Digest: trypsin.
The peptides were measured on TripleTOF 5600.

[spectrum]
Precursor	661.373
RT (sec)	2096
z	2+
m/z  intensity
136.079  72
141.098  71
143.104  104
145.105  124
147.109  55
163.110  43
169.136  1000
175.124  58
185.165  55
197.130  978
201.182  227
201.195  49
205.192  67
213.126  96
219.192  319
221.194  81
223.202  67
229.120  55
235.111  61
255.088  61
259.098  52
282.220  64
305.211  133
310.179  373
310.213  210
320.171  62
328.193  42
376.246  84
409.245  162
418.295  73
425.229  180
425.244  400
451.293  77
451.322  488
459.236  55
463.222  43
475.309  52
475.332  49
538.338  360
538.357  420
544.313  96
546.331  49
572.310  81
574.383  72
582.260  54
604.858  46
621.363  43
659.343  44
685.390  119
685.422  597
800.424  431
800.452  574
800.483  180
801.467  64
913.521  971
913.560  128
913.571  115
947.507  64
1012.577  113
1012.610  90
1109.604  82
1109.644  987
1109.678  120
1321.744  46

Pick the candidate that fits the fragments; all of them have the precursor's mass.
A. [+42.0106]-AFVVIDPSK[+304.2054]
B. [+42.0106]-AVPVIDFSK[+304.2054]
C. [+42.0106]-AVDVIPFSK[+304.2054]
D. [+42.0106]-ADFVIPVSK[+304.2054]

Option: B; peptide: [+42.0106]-AVPVIDFSK[+304.2054].

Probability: 99%
Peak assignments:
y1 +K[+304.2054] 451.322
y2 +S 538.357
y3 +F 685.422
y4 +D 800.452
y5 +I 913.521
y6 +V 1012.610
y7 +P 1109.644
y8^2 +V 604.858
b2 +[+42.0106]-AV 213.126
b3 +P 310.179
b4 +V 409.245
y7-18^2 546.331
int. PVI 310.213
int. PVID 425.244
int. IDFS 463.222
int. PVIDF 572.310
int. PVIDFS 659.343